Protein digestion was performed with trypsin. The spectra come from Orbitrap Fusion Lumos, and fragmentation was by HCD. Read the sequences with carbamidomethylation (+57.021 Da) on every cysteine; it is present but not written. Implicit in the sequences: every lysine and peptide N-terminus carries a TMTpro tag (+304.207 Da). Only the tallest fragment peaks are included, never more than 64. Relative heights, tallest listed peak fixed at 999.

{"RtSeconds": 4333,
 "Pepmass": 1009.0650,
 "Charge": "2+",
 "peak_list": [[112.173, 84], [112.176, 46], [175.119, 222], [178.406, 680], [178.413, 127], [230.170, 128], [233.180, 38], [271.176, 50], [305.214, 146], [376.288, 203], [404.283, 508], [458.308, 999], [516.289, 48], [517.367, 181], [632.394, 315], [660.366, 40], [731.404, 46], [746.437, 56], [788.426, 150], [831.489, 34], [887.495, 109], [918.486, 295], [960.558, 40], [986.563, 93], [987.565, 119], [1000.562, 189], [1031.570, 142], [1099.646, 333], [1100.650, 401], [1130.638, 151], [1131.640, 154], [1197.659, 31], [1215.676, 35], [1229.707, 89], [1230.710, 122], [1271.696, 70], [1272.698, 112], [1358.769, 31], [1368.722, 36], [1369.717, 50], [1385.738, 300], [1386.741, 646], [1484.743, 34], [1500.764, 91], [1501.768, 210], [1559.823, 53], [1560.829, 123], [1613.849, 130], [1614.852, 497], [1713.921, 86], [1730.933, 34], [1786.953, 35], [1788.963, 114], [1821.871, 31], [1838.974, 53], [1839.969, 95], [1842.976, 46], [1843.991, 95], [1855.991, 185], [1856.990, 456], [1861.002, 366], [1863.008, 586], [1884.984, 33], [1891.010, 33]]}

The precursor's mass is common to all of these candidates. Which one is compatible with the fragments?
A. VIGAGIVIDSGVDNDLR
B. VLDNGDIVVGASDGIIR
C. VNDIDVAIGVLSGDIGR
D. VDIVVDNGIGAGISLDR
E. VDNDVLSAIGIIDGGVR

Answer: B
A count of matched b and y ions gives 5 for A, 21 for B, 7 for C, 9 for D and 3 for E.

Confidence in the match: firm
Marked peaks: 175.119 -> y_1; 271.176 -> y_2-NH3; 305.214 -> intact tag; 376.288 -> a_1; 404.283 -> b_1; 458.308 -> y_4; 517.367 -> b_2; 632.394 -> b_3; 660.366 -> y_6; 731.404 -> y_7; 746.437 -> b_4; 788.426 -> y_8; 887.495 -> y_9; 918.486 -> b_6; 986.563 -> y_10; 1000.562 -> precursor-NH3(2+); 1031.570 -> b_7; 1099.646 -> y_11; 1100.650 -> y_11 M+1; 1130.638 -> b_8; 1131.640 -> b_8 M+1; 1229.707 -> b_9; 1230.710 -> b_9 M+1; 1271.696 -> y_13; 1368.722 -> y_14-NH3; 1369.717 -> y_14-NH3 M+1; 1385.738 -> y_14; 1500.764 -> y_15; 1559.823 -> b_13; 1613.849 -> y_16